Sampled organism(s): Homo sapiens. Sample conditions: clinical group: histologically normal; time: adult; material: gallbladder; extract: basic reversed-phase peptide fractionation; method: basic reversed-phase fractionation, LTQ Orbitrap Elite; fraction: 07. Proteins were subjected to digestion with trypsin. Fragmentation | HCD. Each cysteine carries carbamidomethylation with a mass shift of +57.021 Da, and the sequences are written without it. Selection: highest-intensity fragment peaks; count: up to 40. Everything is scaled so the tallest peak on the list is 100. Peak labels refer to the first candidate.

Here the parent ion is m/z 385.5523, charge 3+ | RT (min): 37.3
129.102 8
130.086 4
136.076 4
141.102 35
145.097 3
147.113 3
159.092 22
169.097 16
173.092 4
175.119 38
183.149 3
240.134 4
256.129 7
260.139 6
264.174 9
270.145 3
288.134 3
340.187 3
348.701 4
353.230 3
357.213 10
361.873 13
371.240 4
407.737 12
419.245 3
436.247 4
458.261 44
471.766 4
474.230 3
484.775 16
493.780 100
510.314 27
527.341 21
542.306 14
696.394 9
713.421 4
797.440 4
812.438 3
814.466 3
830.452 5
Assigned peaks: 493.780 y(8)++ | 458.261 y(7)++ | 175.119 y(1) | 141.102 a(2) | 510.314 y(4)-NH3 | 159.092 Imm-W | 527.341 y(4) | 169.097 b(2) | 484.775 y(8)-H2O++ | 542.306 y(9)++ | 361.873 y(9)+++ | 407.737 y(6)++ | 357.213 y(5)++ | 264.174 y(4)++ | 696.394 y(5)-NH3 | 260.139 internal-TW-CO | 240.134 b(3) | 713.421 y(5) | 797.440 y(6)-NH3 | 173.092 internal-AT | 348.701 y(5)-NH3++ | 288.134 internal-TW | 145.097 internal-AT-CO | 814.466 y(6) | 353.230 internal-PVR | 270.145 internal-PAT
Candidate: APATTWPVRR (0.99)
PTMs: none
Formula: C52H83N17O13
Bond coverage: 7 of 9
Organism: Homo sapiens
Observed mass: 1153.635 Da
Stretches of unproven order: P7-R9